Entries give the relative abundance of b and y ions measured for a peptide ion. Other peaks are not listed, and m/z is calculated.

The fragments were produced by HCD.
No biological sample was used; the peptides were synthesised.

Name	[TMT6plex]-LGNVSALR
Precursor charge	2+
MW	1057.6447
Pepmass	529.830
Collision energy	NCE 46
m/z | Int. | Annotation
--- | --- | ---
175.119 | 1000 | y1
288.203 | 70 | y2
343.254 | 230 | b1
359.240 | 60 | y3
400.276 | 200 | b2
446.272 | 80 | y4
514.319 | 860 | b3
545.341 | 60 | y5
613.387 | 350 | b4
659.383 | 30 | y6
700.419 | 440 | b5
716.405 | 190 | y7
771.456 | 120 | b6

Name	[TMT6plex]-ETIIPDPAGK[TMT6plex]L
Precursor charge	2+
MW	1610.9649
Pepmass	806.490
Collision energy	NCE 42
m/z | Int. | Annotation
--- | --- | ---
357.739 | 30 | y5^2+
359.213 | 380 | b1
460.260 | 860 | b2
489.360 | 80 | y2
546.381 | 200 | y3
573.345 | 800 | b3
617.418 | 70 | y4
686.429 | 330 | b4
714.471 | 1000 | y5
829.498 | 40 | y6
898.508 | 140 | b6
926.551 | 240 | y7
1039.635 | 30 | y8

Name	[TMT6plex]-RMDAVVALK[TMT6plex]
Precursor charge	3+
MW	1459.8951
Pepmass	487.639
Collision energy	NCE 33
m/z | Int. | Annotation
--- | --- | ---
316.673 | 1000 | b3^2+
352.192 | 280 | b4^2+
376.276 | 530 | y1
401.726 | 380 | b5^2+
451.260 | 440 | b6^2+
486.779 | 320 | b7^2+
489.360 | 390 | y2
543.321 | 80 | b8^2+
560.397 | 500 | y3
659.465 | 210 | y4
703.376 | 60 | b4
758.534 | 50 | y5
802.444 | 130 | b5
829.571 | 170 | y6
901.513 | 30 | b6
972.550 | 40 | b7

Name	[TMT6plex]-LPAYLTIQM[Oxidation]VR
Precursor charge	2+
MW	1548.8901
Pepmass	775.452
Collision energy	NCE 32
m/z | Int. | Annotation
--- | --- | ---
175.119 | 130 | y1
274.187 | 20 | y2
343.254 | 1000 | b1
440.307 | 20 | b2
511.344 | 40 | b3
549.281 | 10 | y4
604.329 | 30 | y10^2+
662.365 | 20 | y5
674.407 | 50 | b4
763.413 | 40 | y6
787.492 | 60 | b5
876.497 | 30 | y7
888.539 | 50 | b6
1001.623 | 40 | b7
1039.560 | 30 | y8
1110.598 | 20 | y9
1129.682 | 30 | b8
1207.650 | 450 | y10
1276.717 | 10 | b9

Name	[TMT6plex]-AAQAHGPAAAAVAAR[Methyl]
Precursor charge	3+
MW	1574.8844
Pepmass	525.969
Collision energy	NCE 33
m/z | Int. | Annotation
--- | --- | ---
189.135 | 140 | y1
260.172 | 20 | y2
301.207 | 20 | b1
331.209 | 80 | y3
354.703 | 650 | b5^2+
372.244 | 60 | b2
383.214 | 850 | b6^2+
406.243 | 190 | y9^2+
430.277 | 120 | y4
431.740 | 100 | b7^2+
434.754 | 60 | y10^2+
467.259 | 370 | b8^2+
500.303 | 380 | b3
501.314 | 340 | y5
502.777 | 200 | b9^2+
503.283 | 270 | y11^2+
538.296 | 200 | b10^2+
538.802 | 120 | y12^2+
571.340 | 1000 | b4
572.352 | 590 | y6
573.815 | 170 | b11^2+
623.349 | 80 | b12^2+
643.389 | 370 | y7
658.867 | 50 | b13^2+
694.386 | 20 | b14^2+
708.399 | 260 | b5
714.426 | 220 | y8
765.421 | 170 | b6
811.478 | 570 | y9
868.500 | 680 | y10
1005.559 | 20 | y11

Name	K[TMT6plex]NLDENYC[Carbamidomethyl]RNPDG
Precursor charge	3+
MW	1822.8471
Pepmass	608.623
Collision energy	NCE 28
m/z | Int. | Annotation
--- | --- | ---
191.066 | 20 | y2
236.658 | 30 | b2^2+
288.119 | 460 | y3
293.200 | 50 | b3^2+
350.713 | 130 | b4^2+
402.162 | 40 | y4
415.234 | 80 | b5^2+
441.182 | 90 | y7^2+
472.308 | 740 | b2
553.788 | 200 | b7^2+
558.263 | 170 | y5
585.392 | 270 | b3
700.419 | 310 | b4
711.854 | 180 | b9^2+
718.294 | 440 | y6
768.875 | 1000 | b10^2+
829.462 | 180 | b5
881.357 | 210 | y7
943.505 | 100 | b6
995.400 | 160 | y8
1124.443 | 100 | y9
1239.469 | 40 | y10

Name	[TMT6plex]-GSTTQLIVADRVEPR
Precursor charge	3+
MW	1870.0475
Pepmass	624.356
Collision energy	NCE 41
m/z | Int. | Annotation
--- | --- | ---
175.119 | 310 | y1
272.172 | 1000 | y2
287.192 | 30 | b1
328.696 | 130 | y5^2+
374.224 | 40 | b2
386.209 | 10 | y6^2+
401.214 | 20 | y3
471.262 | 10 | y8^2+
475.271 | 80 | b3
500.283 | 50 | y4
576.319 | 120 | b4
656.384 | 40 | y5
686.393 | 90 | b11^2+
704.378 | 290 | b5
735.927 | 30 | b12^2+
800.449 | 130 | b13^2+
817.462 | 150 | b6
842.448 | 10 | y7
848.975 | 20 | b14^2+
930.546 | 40 | b7
941.516 | 10 | y8
1029.614 | 10 | b8
1215.678 | 10 | b10

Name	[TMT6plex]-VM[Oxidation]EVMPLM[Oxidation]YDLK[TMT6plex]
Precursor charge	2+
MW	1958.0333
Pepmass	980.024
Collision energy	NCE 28
m/z | Int. | Annotation
--- | --- | ---
329.239 | 460 | b1
376.276 | 370 | y1
476.274 | 40 | b2
489.360 | 1000 | y2
562.815 | 20 | y7^2+
604.387 | 130 | y3
605.317 | 110 | b3
704.385 | 180 | b4
767.450 | 160 | y4
835.426 | 410 | b5
914.485 | 50 | y5
1027.570 | 30 | y6
1045.562 | 60 | b7
1124.622 | 330 | y7
1255.663 | 70 | y8
1354.731 | 30 | y9
1355.661 | 30 | b9
1470.688 | 80 | b10
1483.774 | 20 | y10
1583.772 | 20 | b11
1630.809 | 30 | y11